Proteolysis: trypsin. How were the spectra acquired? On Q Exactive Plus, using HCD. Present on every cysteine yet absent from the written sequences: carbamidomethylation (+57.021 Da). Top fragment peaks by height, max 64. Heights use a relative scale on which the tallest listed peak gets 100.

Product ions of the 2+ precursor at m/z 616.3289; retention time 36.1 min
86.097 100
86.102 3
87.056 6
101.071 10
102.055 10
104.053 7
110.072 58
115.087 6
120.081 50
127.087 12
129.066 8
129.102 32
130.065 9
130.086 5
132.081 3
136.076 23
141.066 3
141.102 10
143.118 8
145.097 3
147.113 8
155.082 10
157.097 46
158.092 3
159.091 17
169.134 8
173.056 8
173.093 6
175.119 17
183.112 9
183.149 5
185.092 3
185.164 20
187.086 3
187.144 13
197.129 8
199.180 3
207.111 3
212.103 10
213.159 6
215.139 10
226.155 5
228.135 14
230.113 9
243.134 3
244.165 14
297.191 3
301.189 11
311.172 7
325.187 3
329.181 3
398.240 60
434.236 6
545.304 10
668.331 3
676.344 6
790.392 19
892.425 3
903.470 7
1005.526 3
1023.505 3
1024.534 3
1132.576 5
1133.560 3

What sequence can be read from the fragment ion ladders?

For the precursor at m/z 616.3289 in charge state 2+, the neutral mass is 1230.643 Da.

y ions: C-terminus first, starting mass water plus a proton (19.018):
y1 147.113: +128.095 = K
y2 244.165: +97.052 = P
y3 301.189: +57.024 = G
y4 398.240: +97.051 = P
y5 545.304: +147.064 = F
y6 676.344: +131.040 = M
y7 790.392: +114.048 = N
y8 903.470: +113.078 = L/I
y(n) 1132.576: +229.106 = perhaps Q + T (order unknown)
Interval from the last y ion to the full peptide (MH+): 99.07 = V

b series (read from the N-terminus; start 1.007, a proton):
b(n) 157.097: +156.090 = perhaps R, or G + V (order unknown)
b(n) 228.135: +71.038 = A
b(n) 329.181: +101.046 = T

Joining the ladders at b 157.097 and y 1132.576: 57.02 = G

The peptide comes out as VGATLNMFPGPK, calculated mass 1230.643 Da. Caveat: nothing in these steps tells L from I.

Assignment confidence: very high, 99%
What each peak is:
147.113 y1
244.165 y2
301.189 y3
398.240 y4
545.304 y5
676.344 y6
790.392 y7
903.470 y8
1132.576 y11
157.097 b2
228.135 b3
329.181 b4
130.086 y1-NH3
226.155 y2-H2O
311.172 b4-H2O
129.102 a2
101.071 GA-CO internal
127.087 PG-CO internal
129.066 GA internal
145.097 AT-CO internal
155.082 PG internal
173.093 AT internal
187.144 TL-CO internal
197.129 TL-H2O internal
212.103 GAT-H2O internal
215.139 TL internal
230.113 GAT internal
86.097 imm L/I
87.056 imm N
104.053 imm M
120.081 imm F